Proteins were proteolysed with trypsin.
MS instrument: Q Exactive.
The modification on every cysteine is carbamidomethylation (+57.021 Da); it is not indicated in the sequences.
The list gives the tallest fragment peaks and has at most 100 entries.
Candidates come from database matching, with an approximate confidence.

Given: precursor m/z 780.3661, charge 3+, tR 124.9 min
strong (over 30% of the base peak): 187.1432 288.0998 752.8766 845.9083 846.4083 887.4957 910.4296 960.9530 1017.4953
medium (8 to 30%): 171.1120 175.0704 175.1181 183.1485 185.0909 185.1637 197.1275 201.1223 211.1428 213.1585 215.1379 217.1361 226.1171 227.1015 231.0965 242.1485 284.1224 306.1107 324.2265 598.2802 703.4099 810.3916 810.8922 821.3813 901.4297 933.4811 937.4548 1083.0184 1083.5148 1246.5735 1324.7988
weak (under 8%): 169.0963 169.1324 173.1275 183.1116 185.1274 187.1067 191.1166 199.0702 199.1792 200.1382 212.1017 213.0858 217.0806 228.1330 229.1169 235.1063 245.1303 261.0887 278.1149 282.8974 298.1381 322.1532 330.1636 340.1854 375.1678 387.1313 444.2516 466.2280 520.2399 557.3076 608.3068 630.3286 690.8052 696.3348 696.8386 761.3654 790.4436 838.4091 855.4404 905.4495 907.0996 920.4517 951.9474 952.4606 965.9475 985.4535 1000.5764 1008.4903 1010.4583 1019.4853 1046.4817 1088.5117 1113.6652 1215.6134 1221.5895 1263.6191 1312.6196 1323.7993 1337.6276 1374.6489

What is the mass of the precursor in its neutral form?
Neutral mass: 2338.076 Da; formula: (m/z − 1.00728) × 3.

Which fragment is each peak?
y1 +R at 175.1181 | y6 at 838.4091 | y10++ at 696.3348 | y11++ +L at 752.8766 | y12++ +D at 810.3916 | y13++ +A at 845.9083 | y14++ +E at 910.4296 | y15++ +T at 960.9530 | y16++ +L at 1017.4953 | y17++ +M at 1083.0184 | b2 +SS at 175.0704 | b3 +M at 306.1107 | b5 +LT at 520.2399 | y6-NH3 at 821.3813 | y7-NH3 at 920.4517 | y8-NH3 at 1083.5148 | y9-NH3 at 1246.5735 | y10-NH3 at 1374.6489 | y14-H2O++ at 901.4297 | y15-H2O++ at 951.9474 | y16-H2O++ at 1008.4903 | b3-H2O at 288.0998 | a3 at 278.1149 | VS-H2O internal at 169.0963 | VS internal at 187.1067 | LT-CO internal at 187.1432 | LT-H2O internal at 197.1275 | DL-CO internal at 201.1223 | TE-H2O internal at 213.0858 | LT internal at 215.1379 | ML-CO internal at 217.1361 | DL internal at 229.1169 | TE internal at 231.0965 | LQ internal at 242.1485 | ML internal at 245.1303 | y10++ M+1 at 696.8386 | y12++ M+1 at 810.8922 | y13++ M+1 at 846.4083

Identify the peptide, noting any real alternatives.
SSMLTEADLQYYVSQYRER (confidence 90%)